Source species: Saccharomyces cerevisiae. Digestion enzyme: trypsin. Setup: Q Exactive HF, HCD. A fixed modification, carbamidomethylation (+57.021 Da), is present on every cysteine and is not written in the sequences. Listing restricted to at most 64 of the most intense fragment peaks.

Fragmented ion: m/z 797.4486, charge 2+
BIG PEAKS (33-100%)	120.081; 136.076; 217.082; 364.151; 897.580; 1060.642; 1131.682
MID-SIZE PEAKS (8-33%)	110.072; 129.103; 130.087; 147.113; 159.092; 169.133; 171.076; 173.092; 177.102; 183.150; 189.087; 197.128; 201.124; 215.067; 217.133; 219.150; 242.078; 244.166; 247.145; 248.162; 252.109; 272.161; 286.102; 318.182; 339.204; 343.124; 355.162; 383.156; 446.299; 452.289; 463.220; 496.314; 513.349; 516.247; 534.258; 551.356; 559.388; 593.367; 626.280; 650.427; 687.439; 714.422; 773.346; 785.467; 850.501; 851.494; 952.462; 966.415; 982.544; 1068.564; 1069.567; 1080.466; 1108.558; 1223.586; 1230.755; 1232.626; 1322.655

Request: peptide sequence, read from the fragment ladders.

With a charge of 2+, the precursor at m/z 797.4486 amounts to 1592.883 Da as a neutral molecule.

Here is the y series, read from the C-terminus and starting from water plus a proton (19.018):
y1 147.113: +128.095 = K
y2 248.162: +101.049 = T
y4 446.299: +198.137 = a gap consistent with V + V
y5 559.388: +113.089 = L/I
y6 687.439: +128.051 = Q
y8 897.580: +210.141 = a gap that may be L/I + P (this step gives no order)
y9 1060.642: +163.062 = Y
y10 1131.682: +71.040 = A
y11 1230.755: +99.073 = V
Going from the last y ion to the whole peptide (MH+): 363.13 = a gap, left open

b series, read from the N-terminus, starting from a proton (1.007):
b2 217.082: +216.075 = a gap that may be D + T, or E + S (this step gives no order)
b3 364.151: +147.069 = F
b4 463.220: +99.069 = V
b5 534.258: +71.038 = A

These singly charged ions give only part of the sequence: [216.075]FVAY[210.141]QL[198.137]TK. L is written for L/I.

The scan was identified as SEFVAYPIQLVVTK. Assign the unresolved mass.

216.075: SE, 216.075 by calculation
210.141: PI, 210.137 by calculation
198.137: VV, 198.137 by calculation
The whole peptide comes to 1592.881 Da, against 1592.883 measured.

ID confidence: very high
What each peak is: [(147.11, "y1"), (248.16, "y2"), (446.30, "y4"), (559.39, "y5"), (687.44, "y6"), (897.58, "y8"), (1060.64, "y9"), (1131.68, "y10"), (1230.76, "y11"), (217.08, "b2"), (364.15, "b3"), (463.22, "b4"), (534.26, "b5"), (129.10, "y1-H2O"), (130.09, "y1-NH3"), (516.25, "b5-H2O"), (189.09, "a2"), (201.12, "internal-VT"), (219.15, "internal-FV-CO"), (247.15, "internal-FV"), (318.18, "internal-FVA"), (339.20, "internal-PIQ"), (452.29, "internal-PIQL"), (551.36, "internal-PIQLV"), (650.43, "internal-PIQLVV"), (120.08, "imm(F)"), (136.08, "imm(Y)")]